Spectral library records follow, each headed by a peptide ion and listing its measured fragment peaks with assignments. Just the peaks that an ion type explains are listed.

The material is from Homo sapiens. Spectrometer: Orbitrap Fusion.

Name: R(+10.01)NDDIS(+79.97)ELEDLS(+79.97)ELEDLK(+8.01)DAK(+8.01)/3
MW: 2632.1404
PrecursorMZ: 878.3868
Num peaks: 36
137.116 41 y1-H2O
155.126 24 y1
226.163 75 y2
341.191 33 y3
358.160 15 internal LED
396.187 17 b3
411.684 35 b7-H3PO4^2
468.225 16 b8-H3PO4^2
477.300 25 y4
511.213 46 b4
532.748 16 b9-H3PO4^2
573.303 20 y10-H3PO4^2
590.261 36 b10-H3PO4^2
590.383 36 y5
624.298 25 b5
629.846 33 y11-H3PO4^2
687.363 25 y12-H3PO4^2
693.320 22 b6-H3PO4
705.410 30 y6
816.440 11 y7-H2O
822.361 100 b7-H3PO4
834.451 50 y7
845.726 25 precursor-H3PO4^3
920.345 24 b7
935.444 48 b8-H3PO4
947.535 36 y8
1033.436 13 b8
1064.484 47 b9-H3PO4
1076.575 12 y9
1145.597 19 y10-H3PO4
1162.473 13 b9
1179.510 56 b10-H3PO4
1258.682 20 y11-H3PO4
1259.670 10 y11-H3PO4 M+1
1277.494 17 b10
1373.705 25 y12-H3PO4
How sure: secure

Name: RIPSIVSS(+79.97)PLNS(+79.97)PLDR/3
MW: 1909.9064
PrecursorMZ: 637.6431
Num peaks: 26
175.117 18 y1
242.194 5 a2
270.188 11 b2
290.142 9 y2
333.713 4 b6^2
342.172 10 y6-H3PO4^2
403.225 4 y3
436.261 7 b4-H2O
447.239 6 y8-H3PO4^2
454.270 28 b4
496.228 12 y8^2
500.275 53 y4
530.735 6 y9-H3PO4^2
539.358 29 a5
567.352 100 b5
569.294 18 y5-H3PO4
666.418 78 b6
667.271 10 y5
683.335 52 y6-H3PO4
753.448 6 b7
764.282 4 y6-NH3
781.308 20 y6
796.416 12 y7-H3PO4
822.467 31 b8-H3PO4
893.475 7 y8-H3PO4
894.396 6 y7
How sure: secure

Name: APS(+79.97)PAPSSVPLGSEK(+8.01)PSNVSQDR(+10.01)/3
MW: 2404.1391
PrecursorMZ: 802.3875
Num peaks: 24
141.102 12 a2
169.097 13 b2
185.127 16 y1
238.119 46 b3-H3PO4
335.170 7 b4-H3PO4
336.097 18 b3
353.182 12 internal PAPS
371.195 7 internal PSSV
406.207 13 b5-H3PO4
456.725 7 y8^2
476.191 17 a5
504.189 16 b5
614.309 7 y5
620.351 13 internal PLGSEK(+8.01)
661.324 12 y12^2
766.400 67 y14^2
815.397 19 y7
859.426 10 y16^2
902.967 11 y17^2
912.449 81 y8
942.475 8 y18-H2O^2
951.495 100 y18^2
1048.545 8 y9
1531.797 22 y14
How sure: secure